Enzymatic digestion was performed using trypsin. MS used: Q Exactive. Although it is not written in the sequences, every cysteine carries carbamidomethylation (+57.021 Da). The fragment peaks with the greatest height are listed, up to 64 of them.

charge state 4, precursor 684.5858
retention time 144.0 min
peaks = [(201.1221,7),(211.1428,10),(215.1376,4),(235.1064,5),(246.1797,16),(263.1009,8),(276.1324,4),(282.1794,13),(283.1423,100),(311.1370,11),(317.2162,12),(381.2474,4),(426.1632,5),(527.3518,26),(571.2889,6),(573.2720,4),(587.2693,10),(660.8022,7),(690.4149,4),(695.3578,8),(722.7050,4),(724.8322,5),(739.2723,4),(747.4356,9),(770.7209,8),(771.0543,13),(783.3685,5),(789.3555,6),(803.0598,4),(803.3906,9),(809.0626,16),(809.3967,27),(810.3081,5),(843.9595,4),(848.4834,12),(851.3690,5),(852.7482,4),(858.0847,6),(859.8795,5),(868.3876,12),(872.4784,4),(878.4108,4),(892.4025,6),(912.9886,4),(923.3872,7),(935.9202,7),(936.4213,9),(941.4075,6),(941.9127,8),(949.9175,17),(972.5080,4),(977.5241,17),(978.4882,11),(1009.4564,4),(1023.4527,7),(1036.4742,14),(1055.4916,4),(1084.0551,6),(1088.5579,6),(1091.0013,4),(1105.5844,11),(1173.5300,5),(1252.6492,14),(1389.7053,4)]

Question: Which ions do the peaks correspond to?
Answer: y2 +VK = 246.1797, y3 +A = 317.2162, y5 +PL = 527.3518, y6 +Y = 690.4149, y7 +G = 747.4356, y8 +T = 848.4834, y9 +E = 977.5241, y10 +Q = 1105.5844, y11 +F = 1252.6492, y12 +H = 1389.7053, y12²⁺ = 695.3578, y15²⁺ +ALL = 843.9595, y20³⁺ = 722.7050, y22³⁺ +GS = 770.7209, y23³⁺ +D = 809.0626, y24³⁺ +F = 858.0847, b2 +YF = 311.1370, b3 +D = 426.1632, b19²⁺ = 1023.4527, y10-NH3 = 1088.5579, a2 = 283.1423, int PL = 211.1428, int FD-CO = 235.1064, int FD = 263.1009, int FQ = 276.1324, int PLA = 282.1794, int PLAV = 381.2474, y22³⁺+i = 771.0543, y23³⁺+i = 809.3967

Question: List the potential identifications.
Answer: YFDGSGGNNHALLHFQETGYPLAVK
Conf.: 0.99

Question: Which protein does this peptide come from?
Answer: Ubiquitin carboxyl-terminal hydrolase (USP5, A0A671YHY2), residues 220 to 244.

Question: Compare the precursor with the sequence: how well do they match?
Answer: Theoretical m/z = 684.5858, thus error = 0.0 ppm.

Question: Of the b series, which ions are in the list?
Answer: b2, b3 and b19.